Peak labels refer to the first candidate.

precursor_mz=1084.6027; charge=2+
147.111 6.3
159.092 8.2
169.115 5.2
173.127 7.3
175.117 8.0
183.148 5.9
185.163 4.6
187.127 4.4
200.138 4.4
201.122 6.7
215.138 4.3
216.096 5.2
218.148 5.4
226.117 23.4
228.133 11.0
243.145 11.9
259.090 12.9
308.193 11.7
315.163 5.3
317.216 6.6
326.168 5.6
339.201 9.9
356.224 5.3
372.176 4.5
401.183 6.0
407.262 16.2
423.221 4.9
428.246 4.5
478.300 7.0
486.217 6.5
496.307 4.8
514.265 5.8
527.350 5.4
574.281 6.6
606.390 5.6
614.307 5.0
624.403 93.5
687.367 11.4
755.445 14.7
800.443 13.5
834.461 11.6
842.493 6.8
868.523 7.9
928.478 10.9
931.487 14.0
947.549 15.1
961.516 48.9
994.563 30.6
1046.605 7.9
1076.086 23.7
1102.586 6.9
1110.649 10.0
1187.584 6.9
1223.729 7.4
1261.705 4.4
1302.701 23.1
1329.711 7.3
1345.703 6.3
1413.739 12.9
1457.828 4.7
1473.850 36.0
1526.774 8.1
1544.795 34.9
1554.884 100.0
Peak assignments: y1 (147.111) | y2 (218.148) | y3 (317.216) | y5 (527.350) | y6 (624.403) | y7 (755.445) | y8 (868.523) | y10 (1110.649) | y11 (1223.729) | y13 (1457.828) | y14 (1554.884) | b2 (259.090) | b3 (372.176) | b4 (486.217) | b5 (614.307) | b10 (1187.584) | b12 (1413.739) | b13 (1544.795) | y2-H2O (200.138) | y2-NH3 (201.122) | b13-H2O (1526.774) | precursor-NH3++ (1076.086) | internal LN (228.133) | internal NK (243.145) | internal PPL (308.193) | internal LNK (356.224) | internal PPLV (407.262) | internal PPLVA (478.300) | internal PAYLE (574.281) | internal PAYLEI (687.367)
Best match: EELNKPAYLEILMPPLVAK (prob. 99%)
Modifications: none
Monoisotopic mass: 2167.1963 Da
Precursor error: -2.5 ppm
Share of listed intensity explained: 56%
Bonds covered: 15 of 18
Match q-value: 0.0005
Order taken from the database: A7-Y8, P15-L16

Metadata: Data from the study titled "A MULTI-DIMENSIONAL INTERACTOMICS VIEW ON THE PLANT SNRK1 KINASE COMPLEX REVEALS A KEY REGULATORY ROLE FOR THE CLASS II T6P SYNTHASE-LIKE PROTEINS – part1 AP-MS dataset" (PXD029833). The sample originates from Arabidopsis thaliana. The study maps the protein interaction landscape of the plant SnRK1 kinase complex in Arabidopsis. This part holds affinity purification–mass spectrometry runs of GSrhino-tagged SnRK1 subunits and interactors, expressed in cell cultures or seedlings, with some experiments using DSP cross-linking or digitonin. Proteins were subjected to digestion with trypsin.